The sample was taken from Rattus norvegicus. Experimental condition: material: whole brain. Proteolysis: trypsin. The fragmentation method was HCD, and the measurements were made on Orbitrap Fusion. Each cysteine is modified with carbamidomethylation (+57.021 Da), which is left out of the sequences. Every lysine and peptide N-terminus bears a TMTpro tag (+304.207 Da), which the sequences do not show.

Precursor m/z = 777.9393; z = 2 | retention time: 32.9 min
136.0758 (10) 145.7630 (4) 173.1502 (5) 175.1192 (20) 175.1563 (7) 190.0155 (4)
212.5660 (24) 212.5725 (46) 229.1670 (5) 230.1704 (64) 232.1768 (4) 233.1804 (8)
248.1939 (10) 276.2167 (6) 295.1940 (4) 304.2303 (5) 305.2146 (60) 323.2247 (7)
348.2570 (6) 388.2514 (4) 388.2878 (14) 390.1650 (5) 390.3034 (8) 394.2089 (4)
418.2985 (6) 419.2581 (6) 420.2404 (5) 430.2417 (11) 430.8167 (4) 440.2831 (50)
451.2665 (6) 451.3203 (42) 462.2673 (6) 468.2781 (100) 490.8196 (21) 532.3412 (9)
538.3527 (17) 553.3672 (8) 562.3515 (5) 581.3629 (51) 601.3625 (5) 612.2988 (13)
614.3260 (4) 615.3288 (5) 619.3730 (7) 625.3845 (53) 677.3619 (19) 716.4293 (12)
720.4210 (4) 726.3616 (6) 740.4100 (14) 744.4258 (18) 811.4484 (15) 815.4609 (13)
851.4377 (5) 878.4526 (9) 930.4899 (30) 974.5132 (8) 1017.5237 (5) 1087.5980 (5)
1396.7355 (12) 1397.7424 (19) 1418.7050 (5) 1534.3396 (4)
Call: YLYADSSK
Estimated confidence: secure
Modified residues: only the fixed ones
Molecular formula: C59[13C]14H113N11[15N]4O21
Calculated mass: 1553.8587 Da
Intensity explained: 52%
Backbone bonds with an ion: 7 of 7
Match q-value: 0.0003
Order taken from the database: none
Fragment matches: 136.0758 imm(Y) | 305.2146 tag ion | 440.2831 a1 | 451.3203 y1 | 468.2781 b1 | 538.3527 y2 | 553.3672 a2 | 581.3629 b2 | 625.3845 y3 | 716.4293 a3 | 740.4100 y4 | 744.4258 b3 | 811.4484 y5 | 815.4609 b4 | 930.4899 b5 | 974.5132 y6 | 1017.5237 b6 | 1087.5980 y7